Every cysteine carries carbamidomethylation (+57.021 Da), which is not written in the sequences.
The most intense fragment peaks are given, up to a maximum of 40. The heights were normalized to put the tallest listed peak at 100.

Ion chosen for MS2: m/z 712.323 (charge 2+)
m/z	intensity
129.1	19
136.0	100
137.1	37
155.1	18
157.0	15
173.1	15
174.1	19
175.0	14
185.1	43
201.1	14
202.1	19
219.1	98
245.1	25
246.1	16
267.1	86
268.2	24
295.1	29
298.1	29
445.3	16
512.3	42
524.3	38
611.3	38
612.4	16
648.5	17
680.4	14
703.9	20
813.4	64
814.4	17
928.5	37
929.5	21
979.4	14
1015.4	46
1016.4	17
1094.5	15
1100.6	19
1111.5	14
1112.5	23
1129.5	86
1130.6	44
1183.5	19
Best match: YMNSDTTSPELR(+10), 0.99
Formula: C52[13C]6H92N12[15N]4O23S
Theoretical neutral mass: 1422.6325 Da
From protein: Paired amphipathic helix protein Sin3a (SIN3A, Q96ST3)
Location: 1105-1116
Precursor neutral mass: 1422.631 Da
Annotated peaks: [(267.1, "a2"), (1129.5, "y10"), (813.4, "y7"), (1015.4, "y9"), (1130.6, "y10 isotope"), (185.1, "y1"), (524.3, "y4"), (611.3, "y5"), (928.5, "y8"), (295.1, "b2"), (298.1, "y2"), (1112.5, "y10-NH3"), (929.5, "y8 isotope"), (1016.4, "y9 isotope"), (814.4, "y7 isotope"), (612.4, "y5 isotope"), (1111.5, "y10-H2O"), (979.4, "b9-H2O")]

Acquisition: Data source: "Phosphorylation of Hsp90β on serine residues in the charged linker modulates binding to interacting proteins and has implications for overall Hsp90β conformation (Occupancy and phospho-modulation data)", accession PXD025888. Biological source: Homo sapiens. Analysis was carried out on Orbitrap Fusion. MS2 resolution: low (0.5 m/z tolerance).